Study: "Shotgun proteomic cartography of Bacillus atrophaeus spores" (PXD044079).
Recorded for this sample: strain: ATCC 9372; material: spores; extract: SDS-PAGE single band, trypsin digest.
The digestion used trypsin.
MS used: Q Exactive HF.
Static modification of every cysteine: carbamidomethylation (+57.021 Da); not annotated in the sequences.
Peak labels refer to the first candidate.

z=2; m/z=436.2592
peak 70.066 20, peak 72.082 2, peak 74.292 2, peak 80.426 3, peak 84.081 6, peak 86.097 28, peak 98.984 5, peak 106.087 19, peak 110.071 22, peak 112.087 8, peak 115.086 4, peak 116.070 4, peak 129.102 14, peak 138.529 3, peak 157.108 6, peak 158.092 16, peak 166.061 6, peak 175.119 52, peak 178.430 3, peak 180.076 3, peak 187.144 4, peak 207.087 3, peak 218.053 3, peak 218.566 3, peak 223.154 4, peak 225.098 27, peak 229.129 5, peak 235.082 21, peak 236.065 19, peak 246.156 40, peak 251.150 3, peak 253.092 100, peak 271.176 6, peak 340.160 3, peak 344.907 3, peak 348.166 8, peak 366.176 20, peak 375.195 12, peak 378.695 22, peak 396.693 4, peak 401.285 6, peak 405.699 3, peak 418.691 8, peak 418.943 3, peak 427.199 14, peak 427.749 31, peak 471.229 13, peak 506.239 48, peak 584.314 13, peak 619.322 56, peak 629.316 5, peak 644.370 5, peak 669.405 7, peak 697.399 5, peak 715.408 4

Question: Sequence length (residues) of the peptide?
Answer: 7 residues long.

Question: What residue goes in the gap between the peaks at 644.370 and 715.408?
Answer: Delta = 71.038; match: alanine (A) (residue mass 71.037).

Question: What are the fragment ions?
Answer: 175.12 (y1+) | 427.75 (p-NH3++) | 86.10 (imm. L/I) | 158.09 (y1-NH3+) | 471.23 (b4+) | 584.31 (b5+) | 112.09 (imm. R-NH3) | 669.41 (a6+) | 401.29 (y3+) | 271.18 (y2-NH3+) | 157.11 (y1-H2O+) | 697.40 (b6+) | 644.37 (y5+) | 715.41 (y6+)

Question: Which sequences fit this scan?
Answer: RANELLR
Conf.: secure, 99%
Lower-ranked matches: n/a
Probably co-isolated: DHLMEAR, charge 2, m/z 436.21; its peaks: 246.16 (y2+) | 253.09 (b2+) | 366.18 (b3+) | 375.20 (y3+) | 506.24 (y4+) | 619.32 (y5+)